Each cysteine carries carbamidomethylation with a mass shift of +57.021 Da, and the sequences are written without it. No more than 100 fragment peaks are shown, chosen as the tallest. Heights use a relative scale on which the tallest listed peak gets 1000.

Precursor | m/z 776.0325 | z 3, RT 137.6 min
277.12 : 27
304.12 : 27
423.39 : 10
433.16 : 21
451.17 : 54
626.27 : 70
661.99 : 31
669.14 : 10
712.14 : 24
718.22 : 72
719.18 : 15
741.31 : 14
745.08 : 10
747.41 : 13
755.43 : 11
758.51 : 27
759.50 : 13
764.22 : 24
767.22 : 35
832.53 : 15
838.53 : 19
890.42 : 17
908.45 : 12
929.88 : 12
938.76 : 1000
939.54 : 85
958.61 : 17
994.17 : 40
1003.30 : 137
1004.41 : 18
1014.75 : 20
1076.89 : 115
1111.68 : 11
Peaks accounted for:
y7	767.22
y12(2+)	661.99
y17(2+)	938.76
y17(3+)	626.27
y18(2+) +E	1003.30
b4	451.17
y18-18(2+)	994.17
b3-18	304.12
b4-18	433.16
y19(2+) or b20(2+)	1076.89
Proposed sequence: SSFEPDDLIYAHIAGMDAFAR
Reliability: 90%
Runners-up: none
Chemical formula: C104H152N26O33S | Intensity explained: 75% | Cleavages seen: 4 of 20 | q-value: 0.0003 | Source protein: Xylose isomerase (xylA, P0CI80) | Protein positions: 351-371

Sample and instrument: The origin of the sample is Bacillus subtilis subsp. subtilis str. 168. Recorded for this sample: strain: 168 trp+; material: cells; extract: trypsin digest; method: LTQ Orbitrap Elite, CID. Proteins were cut into peptides with trypsin. The spectra were recorded with CID fragmentation. The fragment scans are low resolution (about ±0.5 m/z).